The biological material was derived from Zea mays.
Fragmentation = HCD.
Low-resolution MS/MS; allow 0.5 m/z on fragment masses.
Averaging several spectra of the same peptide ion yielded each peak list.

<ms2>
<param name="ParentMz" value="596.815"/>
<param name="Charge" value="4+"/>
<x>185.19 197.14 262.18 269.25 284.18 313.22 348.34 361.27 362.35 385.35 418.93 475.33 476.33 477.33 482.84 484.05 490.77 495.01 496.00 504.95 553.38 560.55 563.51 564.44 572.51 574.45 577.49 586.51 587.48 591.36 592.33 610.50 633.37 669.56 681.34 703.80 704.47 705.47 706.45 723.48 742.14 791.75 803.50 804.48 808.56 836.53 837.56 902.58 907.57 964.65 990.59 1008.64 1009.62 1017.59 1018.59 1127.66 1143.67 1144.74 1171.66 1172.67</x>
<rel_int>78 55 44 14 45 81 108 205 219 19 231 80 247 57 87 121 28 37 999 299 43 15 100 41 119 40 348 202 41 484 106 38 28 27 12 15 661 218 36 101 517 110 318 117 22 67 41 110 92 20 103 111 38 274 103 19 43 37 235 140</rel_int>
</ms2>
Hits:
1. RVC[Carbamidomethyl]HGILATYPVDVVLDDVSR, 0.99
Molecular formula: C104H170N30O32S
Calculated monoisotopic mass: 2383.2318 Da
Matched peaks:
m/z 262.18: y2
m/z 361.27: y3
m/z 362.35: b6(2+)
m/z 418.93: b7(2+)
m/z 476.33: y4
m/z 477.33: y4 isotope
m/z 496.00: b9-H2O(2+)
m/z 504.95: b9(2+)
m/z 553.38: b4
m/z 577.49: b10-H2O(2+)
m/z 586.51: b10(2+)
m/z 591.36: y5
m/z 610.50: b5
m/z 704.47: y6
m/z 723.48: b6
m/z 742.14: b13(2+)
m/z 791.75: b14(2+)
m/z 803.50: y7
m/z 804.48: y7 isotope
m/z 808.56: a7
m/z 836.53: b7
m/z 837.56: b7 isotope
m/z 902.58: y8
m/z 907.57: b8
m/z 990.59: b9-H2O
m/z 1008.64: b9
m/z 1009.62: b9 isotope
m/z 1017.59: y9
m/z 1018.59: y9 isotope
m/z 1171.66: b10
m/z 1172.67: b10 isotope